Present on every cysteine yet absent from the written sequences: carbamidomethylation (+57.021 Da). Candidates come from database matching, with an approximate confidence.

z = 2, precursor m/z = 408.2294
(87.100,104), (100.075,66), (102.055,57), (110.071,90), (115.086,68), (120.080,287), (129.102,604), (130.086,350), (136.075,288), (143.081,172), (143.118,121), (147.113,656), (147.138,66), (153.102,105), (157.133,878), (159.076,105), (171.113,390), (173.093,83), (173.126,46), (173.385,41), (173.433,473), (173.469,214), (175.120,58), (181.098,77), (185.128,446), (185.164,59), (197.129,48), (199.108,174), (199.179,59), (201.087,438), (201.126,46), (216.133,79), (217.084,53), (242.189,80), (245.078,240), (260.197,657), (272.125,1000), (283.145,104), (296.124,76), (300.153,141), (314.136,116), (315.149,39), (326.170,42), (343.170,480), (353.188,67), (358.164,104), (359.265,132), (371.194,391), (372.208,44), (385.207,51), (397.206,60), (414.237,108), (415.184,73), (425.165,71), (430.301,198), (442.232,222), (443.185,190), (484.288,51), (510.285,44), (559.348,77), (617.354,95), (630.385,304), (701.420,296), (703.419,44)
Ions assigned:
  147.113 y1
  260.197 y2
  617.354 y5
  199.108 b2
  314.136 b3
  129.102 y1-H2O
  130.086 y1-NH3
  242.189 y2-H2O
  181.098 b2-H2O
  296.124 b3-H2O
  425.165 b4-H2O
  171.113 a2
  358.164 int DEI
  102.055 immonium E
First choice: (+26)-ATDEILK
Match confidence: 85%
Close rivals: another sequence or form (15%)
PTMs: an acetaldehyde adduct on the N-terminus | Precursor error: +0.8 ppm | Explained intensity: 28% | Observed mass: 814.444 Da | Stretches of unproven order: A1-T2, E4-I5

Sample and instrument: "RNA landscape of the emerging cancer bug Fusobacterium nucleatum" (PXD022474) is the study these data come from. This sample is of Fusobacterium nucleatum subsp. nucleatum ATCC 23726 origin. Recorded for this sample: strain: ATCC 23726. The protease used was trypsin. Fragmentation: HCD; instrument: Orbitrap Fusion.